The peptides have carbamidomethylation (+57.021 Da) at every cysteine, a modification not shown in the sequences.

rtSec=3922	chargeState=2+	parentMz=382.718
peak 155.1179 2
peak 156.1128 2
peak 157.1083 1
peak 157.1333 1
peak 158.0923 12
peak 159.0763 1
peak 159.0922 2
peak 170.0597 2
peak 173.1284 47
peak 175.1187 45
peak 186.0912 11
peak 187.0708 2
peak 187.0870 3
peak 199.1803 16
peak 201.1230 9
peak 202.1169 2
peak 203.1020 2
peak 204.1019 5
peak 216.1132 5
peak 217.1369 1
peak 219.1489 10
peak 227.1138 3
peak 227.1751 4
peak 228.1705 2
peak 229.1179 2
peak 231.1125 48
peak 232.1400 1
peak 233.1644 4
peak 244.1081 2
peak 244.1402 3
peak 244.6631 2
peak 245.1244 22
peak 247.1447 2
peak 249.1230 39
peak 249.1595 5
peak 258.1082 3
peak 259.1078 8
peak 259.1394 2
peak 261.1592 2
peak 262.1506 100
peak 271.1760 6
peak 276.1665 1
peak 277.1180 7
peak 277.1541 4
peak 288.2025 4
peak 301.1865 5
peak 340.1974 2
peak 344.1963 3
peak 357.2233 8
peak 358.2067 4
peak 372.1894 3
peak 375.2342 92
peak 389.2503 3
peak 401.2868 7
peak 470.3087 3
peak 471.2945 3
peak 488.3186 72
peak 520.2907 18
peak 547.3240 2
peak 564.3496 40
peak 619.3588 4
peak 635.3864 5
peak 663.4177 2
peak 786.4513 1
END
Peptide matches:
1. KSSSISR	0.60
Neutral mass: 763.421 Da
Fragment assignments: 157.1083 = y1-H2O, 158.0923 = y1-NH3, 175.1187 = y1, 187.0870 = b4-NH3^2, 244.1402 = y2-H2O, 245.1244 = y2-NH3, 262.1506 = y2, 357.2233 = y3-H2O, 358.2067 = y3-NH3, 372.1894 = b4-H2O, 375.2342 = y3

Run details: The study covers Alteromonas macleodii and Ruegeria pomeroyi DSS-3. Recorded for this sample: strain: DSS-3; material: cells; medium: glucose + acetate. The protease here was trypsin. Instrument = Orbitrap Fusion.